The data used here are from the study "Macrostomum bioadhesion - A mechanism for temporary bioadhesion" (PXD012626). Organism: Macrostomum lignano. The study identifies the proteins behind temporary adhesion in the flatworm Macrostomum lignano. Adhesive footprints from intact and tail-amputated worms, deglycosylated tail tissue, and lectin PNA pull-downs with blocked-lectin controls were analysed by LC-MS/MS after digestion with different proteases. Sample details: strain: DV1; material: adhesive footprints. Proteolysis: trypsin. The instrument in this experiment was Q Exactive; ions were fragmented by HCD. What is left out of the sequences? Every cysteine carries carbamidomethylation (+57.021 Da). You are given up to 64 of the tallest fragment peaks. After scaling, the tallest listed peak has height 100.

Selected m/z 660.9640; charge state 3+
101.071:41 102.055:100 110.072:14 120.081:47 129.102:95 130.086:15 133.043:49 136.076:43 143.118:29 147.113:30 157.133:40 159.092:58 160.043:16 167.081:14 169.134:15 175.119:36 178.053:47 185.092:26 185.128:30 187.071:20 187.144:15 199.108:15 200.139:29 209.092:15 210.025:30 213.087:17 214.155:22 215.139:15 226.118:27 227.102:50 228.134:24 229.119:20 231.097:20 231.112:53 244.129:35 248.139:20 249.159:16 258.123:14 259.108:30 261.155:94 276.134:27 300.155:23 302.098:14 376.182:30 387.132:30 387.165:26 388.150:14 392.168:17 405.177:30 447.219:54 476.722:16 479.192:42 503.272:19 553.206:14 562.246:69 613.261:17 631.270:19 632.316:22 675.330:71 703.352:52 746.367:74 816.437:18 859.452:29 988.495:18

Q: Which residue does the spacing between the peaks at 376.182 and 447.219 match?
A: Delta = 71.037; match: alanine (A) (residue mass 71.037).

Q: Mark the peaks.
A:
m/z 102.06: imm(E)
m/z 129.10: y1-H2O
m/z 261.16: y2
m/z 746.37: y7
m/z 675.33: y6
m/z 562.25: y5
m/z 447.22: y4
m/z 133.04: imm(C(cam))
m/z 120.08: imm(F)
m/z 101.07: a1
m/z 244.13: y2-NH3
m/z 387.13: int. PEC
m/z 376.18: y3
m/z 147.11: y1
m/z 405.18: b3
m/z 259.11: b2-NH3
m/z 859.45: y8
m/z 276.13: b2
m/z 387.17: b3-H2O
m/z 300.16: int. ALD
m/z 248.14: a2
m/z 631.27: b5
m/z 988.50: y9
m/z 613.26: b5-H2O
m/z 130.09: y1-NH3
m/z 302.10: int. DAD
m/z 388.15: b3-NH3
m/z 258.12: b2-H2O

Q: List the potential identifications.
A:
#1 QFEPECTTELALDADNK, probability 0.99